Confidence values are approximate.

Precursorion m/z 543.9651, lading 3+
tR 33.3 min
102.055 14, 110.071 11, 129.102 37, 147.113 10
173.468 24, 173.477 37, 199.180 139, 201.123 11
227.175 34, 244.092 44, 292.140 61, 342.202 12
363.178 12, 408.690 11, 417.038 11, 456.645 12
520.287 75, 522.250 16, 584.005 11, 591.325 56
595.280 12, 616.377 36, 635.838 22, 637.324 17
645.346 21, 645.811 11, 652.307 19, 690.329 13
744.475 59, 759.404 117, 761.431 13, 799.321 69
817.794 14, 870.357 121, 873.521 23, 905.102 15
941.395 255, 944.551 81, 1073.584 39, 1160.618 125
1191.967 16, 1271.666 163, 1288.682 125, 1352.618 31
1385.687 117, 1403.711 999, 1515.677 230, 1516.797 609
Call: ILDQSEAEKARKEL
Estimated confidence: near certain
Molecular formula: C69H120N20O25 | Monoisotopic mass: 1628.8733 Da | Precursor mass error: +0.1 ppm | Explained intensity: 66% | Cleavages seen: 9 of 13 | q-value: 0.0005 | Species: Homo sapiens | Neutral mass: 1628.873 Da
Fragment matches: 102.055 is E immonium, 199.180 is a2, 227.175 is b2, 244.092 is int DQ, 342.202 is b3, 616.377 is y5, 635.838 is y11-H2O++, 744.475 is y6, 873.521 is y7, 944.551 is y8, 1073.584 is y9, 1160.618 is y10, 1271.666 is y11-NH3, 1288.682 is y11, 1385.687 is y12-H2O, 1403.711 is y12, 1516.797 is y13
Probable second peptide in the scan: RPDDEEGAAVAPGHPL, charge 3, m/z 544.27; its peaks: 520.287 is y5, 591.325 is y6, 761.431 is y8, 799.321 is b7, 870.357 is b8, 941.395 is b9

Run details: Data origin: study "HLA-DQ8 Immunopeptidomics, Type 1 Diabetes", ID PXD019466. The sample material stems from Homo sapiens. Recorded for this sample: material: B lymphoblastoid cells (EBV-transformed), HLA-DQ8 immunopurified peptides; extract: anti-HLA-DQ immunoaffinity, acid elution. No protease was used to prepare these peptides. Acquisition instrument: Orbitrap Fusion.